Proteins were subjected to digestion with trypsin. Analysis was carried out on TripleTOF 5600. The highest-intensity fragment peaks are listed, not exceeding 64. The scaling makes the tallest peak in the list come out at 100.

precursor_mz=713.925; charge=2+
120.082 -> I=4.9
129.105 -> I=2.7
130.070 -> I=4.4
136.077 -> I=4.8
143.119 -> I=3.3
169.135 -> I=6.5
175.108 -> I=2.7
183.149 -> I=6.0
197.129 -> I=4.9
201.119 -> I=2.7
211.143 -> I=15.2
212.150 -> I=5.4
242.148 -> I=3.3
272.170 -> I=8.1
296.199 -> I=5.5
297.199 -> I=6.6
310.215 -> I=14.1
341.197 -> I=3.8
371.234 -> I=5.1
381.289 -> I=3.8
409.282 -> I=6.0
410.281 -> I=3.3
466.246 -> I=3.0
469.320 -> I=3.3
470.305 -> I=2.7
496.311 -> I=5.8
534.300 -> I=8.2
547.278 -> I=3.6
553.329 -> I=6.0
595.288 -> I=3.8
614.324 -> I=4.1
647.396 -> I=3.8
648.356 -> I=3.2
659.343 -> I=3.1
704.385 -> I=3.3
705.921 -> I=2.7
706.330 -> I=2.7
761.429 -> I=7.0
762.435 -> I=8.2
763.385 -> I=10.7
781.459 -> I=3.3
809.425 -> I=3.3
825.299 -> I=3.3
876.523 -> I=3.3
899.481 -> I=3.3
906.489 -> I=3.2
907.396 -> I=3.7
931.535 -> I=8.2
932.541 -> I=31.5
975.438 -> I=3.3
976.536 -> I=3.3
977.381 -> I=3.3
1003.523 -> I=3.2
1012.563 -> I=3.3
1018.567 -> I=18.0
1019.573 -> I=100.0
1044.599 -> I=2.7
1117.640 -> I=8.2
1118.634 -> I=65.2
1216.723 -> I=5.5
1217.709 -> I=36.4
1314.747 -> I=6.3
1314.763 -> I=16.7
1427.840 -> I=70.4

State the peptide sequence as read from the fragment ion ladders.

The precursor m/z of 713.925 at charge 2+ translates to a neutral mass of 1425.835 Da.

The y series goes from the C-terminus, and its starting value is water plus a proton (19.018):
y2 272.170: +253.152 = a gap that could be P + R
y3 371.234: +99.064 = V
y4 534.300: +163.066 = Y
y5 647.396: +113.096 = L/I
y6 761.429: +114.033 = N
y8 931.535: +170.106 = a gap that could be A + V, or G + L/I
y9 1018.567: +87.032 = S
y10 1117.640: +99.073 = V
y11 1216.723: +99.083 = V
Mass difference, last y ion to MH+: 210.12 = a gap that could be L/I + P

b ladder from the N-terminus, baseline proton = 1.007:
b2 211.143: +210.136 = a gap that could be L/I + P
b3 310.215: +99.072 = V
b4 409.282: +99.067 = V
b5 496.311: +87.029 = S
b6 553.329: +57.018 = G

The complement of y 761.429 lies 113.09 from b 553.329: L/I

Reading, N- to C-terminus: (210.136 Da)VVSGLNLYV(253.152 Da) (unresolved stretches are given as masses). I and L are not distinguished.

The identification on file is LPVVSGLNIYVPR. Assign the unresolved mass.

210.136: LP, 210.137 by calculation
253.152: PR, 253.154 by calculation
Total: 1425.834 Da calculated, 1425.835 Da from the precursor.

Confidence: 99%
Fragment ions: imm(Y) 136.077 | a_2 183.149 | b_2 211.143 | y_2 272.170 | int PVV 296.199 | b_3 310.215 | y_3 371.234 | b_4 409.282 | b_5 496.311 | y_4 534.300 | b_6 553.329 | y_5 647.396 | y_6 761.429 | b_9-17 876.523 | y_8 931.535 | y_9 1018.567 | y_10 1117.640 | y_11 1216.723